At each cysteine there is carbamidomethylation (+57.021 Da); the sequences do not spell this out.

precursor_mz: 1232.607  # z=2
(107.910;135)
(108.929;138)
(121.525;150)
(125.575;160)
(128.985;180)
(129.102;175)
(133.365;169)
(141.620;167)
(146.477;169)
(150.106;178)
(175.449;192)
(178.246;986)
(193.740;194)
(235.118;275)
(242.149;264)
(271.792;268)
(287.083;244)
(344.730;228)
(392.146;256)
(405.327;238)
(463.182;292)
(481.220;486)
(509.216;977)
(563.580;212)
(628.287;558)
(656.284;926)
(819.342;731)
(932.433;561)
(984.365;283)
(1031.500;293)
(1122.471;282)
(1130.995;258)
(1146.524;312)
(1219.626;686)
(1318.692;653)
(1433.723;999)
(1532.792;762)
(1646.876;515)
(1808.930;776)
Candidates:
- [Glu->pyro-Glu]-EYPHFYLVDVTGLNAEATSSLR (long shot, 25%)
Precursor neutral mass: 2463.199 Da
Labelled peaks: 235.12 [internal PH] | 481.22 [a4] | 509.22 [b4] | 628.29 [a5] | 656.28 [b5] | 819.34 [b6] | 932.43 [b7] | 1031.50 [b8] | 1146.52 [b9] | 1219.63 [y12] | 1318.69 [y13] | 1433.72 [y14] | 1532.79 [y15] | 1808.93 [y17]

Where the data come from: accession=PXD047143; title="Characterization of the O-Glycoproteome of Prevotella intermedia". Source species: Prevotella intermedia ATCC 25611 = DSM 20706. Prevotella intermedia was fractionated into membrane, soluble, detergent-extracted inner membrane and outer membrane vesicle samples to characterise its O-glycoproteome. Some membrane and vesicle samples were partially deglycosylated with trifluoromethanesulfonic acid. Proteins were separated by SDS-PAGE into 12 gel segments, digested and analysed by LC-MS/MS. Recorded for this sample: strain: ATCC 25611. Digestion enzyme: trypsin. Measured on Orbitrap Fusion Lumos.